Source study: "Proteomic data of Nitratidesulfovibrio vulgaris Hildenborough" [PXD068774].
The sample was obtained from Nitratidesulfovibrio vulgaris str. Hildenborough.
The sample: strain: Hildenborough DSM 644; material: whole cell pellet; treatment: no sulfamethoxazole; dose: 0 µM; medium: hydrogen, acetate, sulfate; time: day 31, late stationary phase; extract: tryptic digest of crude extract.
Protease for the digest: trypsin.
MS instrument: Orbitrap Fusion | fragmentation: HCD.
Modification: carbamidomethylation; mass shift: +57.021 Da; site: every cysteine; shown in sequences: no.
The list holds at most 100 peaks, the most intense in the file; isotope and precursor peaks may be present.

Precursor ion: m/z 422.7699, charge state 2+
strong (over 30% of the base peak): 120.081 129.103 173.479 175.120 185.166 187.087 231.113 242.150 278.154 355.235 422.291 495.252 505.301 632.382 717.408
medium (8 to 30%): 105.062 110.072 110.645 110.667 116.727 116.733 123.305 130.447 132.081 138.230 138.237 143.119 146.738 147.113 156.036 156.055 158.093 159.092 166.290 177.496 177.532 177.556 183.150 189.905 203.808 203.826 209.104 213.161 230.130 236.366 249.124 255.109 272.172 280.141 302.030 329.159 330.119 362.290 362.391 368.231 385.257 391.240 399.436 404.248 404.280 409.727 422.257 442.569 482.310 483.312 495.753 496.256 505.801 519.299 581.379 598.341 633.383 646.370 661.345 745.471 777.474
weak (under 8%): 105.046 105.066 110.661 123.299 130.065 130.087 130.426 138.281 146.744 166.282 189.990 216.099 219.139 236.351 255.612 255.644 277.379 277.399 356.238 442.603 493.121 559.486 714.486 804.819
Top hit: VLIQIMK (confidence 99%)
Monoisotopic mass: 843.5252 Da
Precursor mass error: +0.1 ppm
Explained intensity: 18%
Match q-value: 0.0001
Organism: Nitratidesulfovibrio vulgaris
Stretches of unproven order: none
Ion assignments: 129.103 [y1-H2O], 130.087 [y1-NH3], 147.113 [y1], 185.166 [a2], 213.161 [b2], 278.154 [y2], 391.240 [y3], 519.299 [y4], 632.382 [y5], 633.383 [y5 M+1], 745.471 [y6]